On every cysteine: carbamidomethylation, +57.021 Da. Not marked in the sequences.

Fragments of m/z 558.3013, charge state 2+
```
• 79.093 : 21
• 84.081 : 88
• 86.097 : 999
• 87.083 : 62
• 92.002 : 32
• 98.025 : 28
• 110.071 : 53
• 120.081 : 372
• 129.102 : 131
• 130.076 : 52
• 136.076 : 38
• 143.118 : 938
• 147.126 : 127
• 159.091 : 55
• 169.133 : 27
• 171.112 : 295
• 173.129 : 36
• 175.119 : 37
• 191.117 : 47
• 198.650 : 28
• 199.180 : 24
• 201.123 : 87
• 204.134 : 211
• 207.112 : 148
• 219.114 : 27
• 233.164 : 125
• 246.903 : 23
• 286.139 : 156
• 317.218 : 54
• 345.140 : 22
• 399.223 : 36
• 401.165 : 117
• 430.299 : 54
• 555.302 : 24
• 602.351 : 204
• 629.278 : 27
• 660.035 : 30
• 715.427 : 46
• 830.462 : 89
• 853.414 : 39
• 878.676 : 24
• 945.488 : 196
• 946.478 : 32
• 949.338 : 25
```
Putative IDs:
  GLDDIGDLLGK 99%
Modifications: none | Chemical formula: C48H82N12O18 | Theoretical neutral mass: 1114.5870 Da | Mass error: +0.9 ppm | Precursor neutral mass: 1114.588 Da | Residues the ladder does not order: G1-L2, G6-D7, G10-K11
What each peak is:
84.08  K-NH3 immonium
86.10  L/I immonium
129.10  y(1)-H2O
143.12  a(2)
171.11  b(2)
204.13  y(2)
286.14  b(3)
317.22  y(3)
399.22  internal IGDL
401.17  b(4)
430.30  y(4)
602.35  y(6)
715.43  y(7)
830.46  y(8)
945.49  y(9)

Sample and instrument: In terms of species, the sample is from Musa AAB Group. Fruit pulp proteomes of two plantain banana cultivars were followed from bunch emergence to maturity to study starch and sugar synthesis and breakdown. Five plants per cultivar were sampled repeatedly, one fruit per plant, at successive weeks after bunch emergence (6 to 12 weeks analysed by proteomics), combined with metabolite quantification and flux modelling. Sample conditions: material: fruit pulp; extract: phenol extraction, ammonium acetate precipitation, tryptic digest. Proteins were digested with trypsin. Data acquired on Q Exactive.